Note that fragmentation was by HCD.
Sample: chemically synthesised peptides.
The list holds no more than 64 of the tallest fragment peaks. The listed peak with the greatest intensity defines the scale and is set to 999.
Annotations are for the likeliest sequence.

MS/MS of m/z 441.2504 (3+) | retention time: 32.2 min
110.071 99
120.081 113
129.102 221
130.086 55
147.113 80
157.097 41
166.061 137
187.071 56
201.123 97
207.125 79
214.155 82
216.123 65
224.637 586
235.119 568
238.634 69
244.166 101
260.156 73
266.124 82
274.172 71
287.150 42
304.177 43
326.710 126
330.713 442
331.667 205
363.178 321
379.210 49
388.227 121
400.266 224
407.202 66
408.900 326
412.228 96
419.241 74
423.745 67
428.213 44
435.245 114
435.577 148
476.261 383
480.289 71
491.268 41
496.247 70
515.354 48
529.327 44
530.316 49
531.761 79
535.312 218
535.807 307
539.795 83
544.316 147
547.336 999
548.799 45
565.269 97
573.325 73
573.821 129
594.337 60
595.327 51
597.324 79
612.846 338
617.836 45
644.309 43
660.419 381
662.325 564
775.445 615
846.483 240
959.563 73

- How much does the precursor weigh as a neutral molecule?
  That works out to 1320.729 Da: (m/z − 1.00728) × 3.

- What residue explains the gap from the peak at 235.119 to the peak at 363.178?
  Taking the difference yields 128.059, in agreement with glutamine (Q), residue mass 128.059.

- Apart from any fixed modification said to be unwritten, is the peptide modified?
  No, there is none to report.

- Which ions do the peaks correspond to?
  147.11 y1 +K
244.17 y2 +P
400.27 y3 +R
547.34 y4 +F
274.17 y4^2
660.42 y5 +L
330.71 y5^2
775.45 y6 +D
388.23 y6^2
846.48 y7 +A
423.75 y7^2
959.56 y8 +I
480.29 y8^2
544.32 y9^2 +Q
612.85 y10^2 +H
408.90 y10^3
235.12 b2 +PH
363.18 b3 +Q
476.26 b4 +I
238.63 b4^2
662.33 b6 +AD
331.67 b6^2
539.80 b9^2 +LFR
129.10 y1-H2O
130.09 y1-NH3
529.33 y4-H2O
535.31 y9-H2O^2
535.81 y9-NH3^2
644.31 b6-H2O
207.13 a2
435.25 prec-H2O^3
435.58 prec-NH3^3
187.07 AD internal
266.12 HQ internal
304.18 FR internal
379.21 HQI internal
428.21 QIAD internal
110.07 Imm-H
120.08 Imm-F

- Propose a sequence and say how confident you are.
  PHQIADLFRPK
Confidence: 0.99